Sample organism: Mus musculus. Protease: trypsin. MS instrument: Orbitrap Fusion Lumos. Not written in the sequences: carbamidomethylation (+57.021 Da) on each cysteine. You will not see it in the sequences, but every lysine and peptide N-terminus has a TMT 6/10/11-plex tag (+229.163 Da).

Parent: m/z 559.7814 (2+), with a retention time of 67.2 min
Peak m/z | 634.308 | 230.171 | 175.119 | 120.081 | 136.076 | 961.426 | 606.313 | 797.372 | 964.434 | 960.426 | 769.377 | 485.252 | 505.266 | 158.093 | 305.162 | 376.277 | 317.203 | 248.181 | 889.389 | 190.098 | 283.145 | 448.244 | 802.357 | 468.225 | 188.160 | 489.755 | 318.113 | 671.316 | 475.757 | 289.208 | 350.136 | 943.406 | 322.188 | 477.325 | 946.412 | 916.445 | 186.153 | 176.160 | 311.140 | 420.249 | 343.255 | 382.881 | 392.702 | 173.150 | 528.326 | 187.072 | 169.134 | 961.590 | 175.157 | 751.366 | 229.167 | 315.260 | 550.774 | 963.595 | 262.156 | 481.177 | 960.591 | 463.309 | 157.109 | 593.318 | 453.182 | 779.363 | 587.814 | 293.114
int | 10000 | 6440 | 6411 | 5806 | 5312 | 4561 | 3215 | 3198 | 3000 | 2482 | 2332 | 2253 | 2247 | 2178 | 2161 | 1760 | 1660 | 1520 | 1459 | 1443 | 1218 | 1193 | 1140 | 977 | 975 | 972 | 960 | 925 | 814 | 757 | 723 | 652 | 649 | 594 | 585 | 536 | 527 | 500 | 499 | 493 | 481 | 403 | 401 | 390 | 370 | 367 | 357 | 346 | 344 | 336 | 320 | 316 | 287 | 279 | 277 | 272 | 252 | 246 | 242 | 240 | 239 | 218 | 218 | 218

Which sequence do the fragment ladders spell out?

The precursor's neutral mass is 1117.548 Da, given m/z 559.7814 and charge 2+.

y series | from C-terminus | start H2O + H+ (19.018):
y1 175.119: +156.101 = R
y2 322.188: +147.069 = F
y3 485.252: +163.064 = Y
y? 671.316: +186.064 = a gap, perhaps W, or A + D, or E + G
y? 802.357: +131.041 = M
Going from the last y ion to the whole peptide (MH+): 316.20 = S with the terminal +229.16

We read the b series from the N-terminus, starting from a proton (1.007):
b1 317.203: +316.196 = S with the terminal +229.16
b2 448.244: +131.041 = M
b3 505.266: +57.022 = G
b4 634.308: +129.042 = E
b5 797.372: +163.064 = Y
The whole peptide (MH+ - H2O) lies 303.17 above the last b ion, matching a gap, perhaps F + R

Matched peptide: SMGEYFR. Calculated mass: 1117.543 Da.

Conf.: almost certain, 99%
What each peak is: 634.308: b4, 230.171: whole tag, 175.119: y1, 120.081: Imm-F, 136.076: Imm-Y, 606.313: a4, 797.372: b5, 769.377: a5, 485.252: y3, 505.266: b3, 158.093: y1-NH3, 305.162: y2-NH3, 317.203: b1, 283.145: int(YF-CO), 448.244: b2, 802.357: y6, 468.225: y3-NH3, 318.113: int(MGE), 671.316: y5, 289.208: a1, 350.136: int(GEY), 322.188: y2, 311.140: int(YF), 420.249: a2, 187.072: int(GE), 550.774: p-H2O 2+, 481.177: int(MGEY), 157.109: y1-H2O, 779.363: b5-H2O, 293.114: int(EY)